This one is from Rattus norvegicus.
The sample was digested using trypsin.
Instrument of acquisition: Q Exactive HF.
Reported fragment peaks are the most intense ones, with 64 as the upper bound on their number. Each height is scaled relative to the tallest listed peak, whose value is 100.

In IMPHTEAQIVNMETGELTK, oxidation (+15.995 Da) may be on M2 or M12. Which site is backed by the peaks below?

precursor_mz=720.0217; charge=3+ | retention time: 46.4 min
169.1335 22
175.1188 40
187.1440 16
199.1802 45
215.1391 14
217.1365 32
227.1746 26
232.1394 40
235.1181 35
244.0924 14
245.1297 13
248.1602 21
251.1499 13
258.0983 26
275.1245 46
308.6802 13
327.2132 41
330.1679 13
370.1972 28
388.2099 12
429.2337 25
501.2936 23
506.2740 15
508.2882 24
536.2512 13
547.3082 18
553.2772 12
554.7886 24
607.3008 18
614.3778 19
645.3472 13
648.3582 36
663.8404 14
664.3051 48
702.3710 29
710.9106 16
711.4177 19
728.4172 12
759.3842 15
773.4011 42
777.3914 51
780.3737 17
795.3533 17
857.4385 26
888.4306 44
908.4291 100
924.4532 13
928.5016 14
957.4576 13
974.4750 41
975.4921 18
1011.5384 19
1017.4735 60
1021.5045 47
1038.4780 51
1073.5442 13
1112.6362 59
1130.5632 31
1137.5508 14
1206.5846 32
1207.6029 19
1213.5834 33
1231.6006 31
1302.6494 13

The site of modification is M12; the peptide is IMPHTEAQIVNM(+15.99)ETGELTK. The evidence from b7+ at 780.3737, b9+ at 1021.5045 and y9+ at 1038.4780 fits M12 and not M2.

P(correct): 99%
Fragment annotation:
m/z 908.4291: b8+
m/z 1038.4780: y9+
m/z 777.3914: y7+
m/z 664.3051: int PHTEAQ
m/z 1021.5045: b9+
m/z 974.4750: y9-CH4SO+
m/z 648.3582: y6+
m/z 217.1365: a2+
m/z 248.1602: y2+
m/z 547.3082: y5+
m/z 780.3737: b7+
m/z 759.3842: y7-H2O+
m/z 1137.5508: y10+
m/z 957.4576: y17++
m/z 1073.5442: y10-CH4SO+
m/z 245.1297: b2+